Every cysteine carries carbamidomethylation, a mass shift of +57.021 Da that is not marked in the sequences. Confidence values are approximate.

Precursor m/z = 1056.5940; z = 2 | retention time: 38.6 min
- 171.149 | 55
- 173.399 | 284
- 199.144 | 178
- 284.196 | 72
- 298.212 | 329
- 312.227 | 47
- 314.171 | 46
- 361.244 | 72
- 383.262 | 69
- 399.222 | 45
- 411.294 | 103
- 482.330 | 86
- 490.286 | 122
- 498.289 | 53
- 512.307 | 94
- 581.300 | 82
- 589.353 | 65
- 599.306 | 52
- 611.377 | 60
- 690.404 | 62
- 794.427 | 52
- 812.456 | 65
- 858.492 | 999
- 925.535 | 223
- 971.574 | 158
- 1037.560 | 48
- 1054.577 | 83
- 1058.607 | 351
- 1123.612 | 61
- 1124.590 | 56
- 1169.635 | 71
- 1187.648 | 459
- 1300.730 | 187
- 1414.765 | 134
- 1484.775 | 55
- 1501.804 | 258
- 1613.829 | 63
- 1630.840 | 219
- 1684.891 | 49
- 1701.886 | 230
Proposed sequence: VVVIAESNLESLPATVETIK - confident, 99%
Molecular formula: C94H162N22O32
Monoisotopic mass: 2111.1726 Da
Mass error: +0.4 ppm
Explained intensity: 88%
Order not fixed by the main ion series: P13-A14, T18-K20
Matched peaks: 171.149 = a2, 199.144 = b2, 284.196 = int. VIA, 298.212 = b3, 312.227 = int. VVI, 314.171 = int. IAE, 361.244 = y3, 383.262 = int. VVIA, 411.294 = b4, 482.330 = b5, 490.286 = y4, 589.353 = y5, 599.306 = int. PATVET, 611.377 = b6, 690.404 = y6, 812.456 = b8, 858.492 = y8, 925.535 = b9, 971.574 = y9, 1037.560 = b10-NH3, 1054.577 = b10, 1058.607 = y10, 1124.590 = b11-NH3, 1169.635 = y11-H2O, 1187.648 = y11, 1300.730 = y12, 1414.765 = y13, 1484.775 = y14-NH3, 1501.804 = y14, 1613.829 = y15-NH3, 1630.840 = y15, 1701.886 = y16

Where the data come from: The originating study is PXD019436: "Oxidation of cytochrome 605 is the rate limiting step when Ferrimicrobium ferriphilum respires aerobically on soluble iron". Sample from Ferrimicrobium acidiphilum DSM 19497. Recorded for this sample: run type: fraction series; strain: DSM 19497; material: cells; fraction: basic reverse phase fraction 10. The enzyme used for digestion was trypsin. Fragment spectra were generated by HCD and measured on Orbitrap Fusion.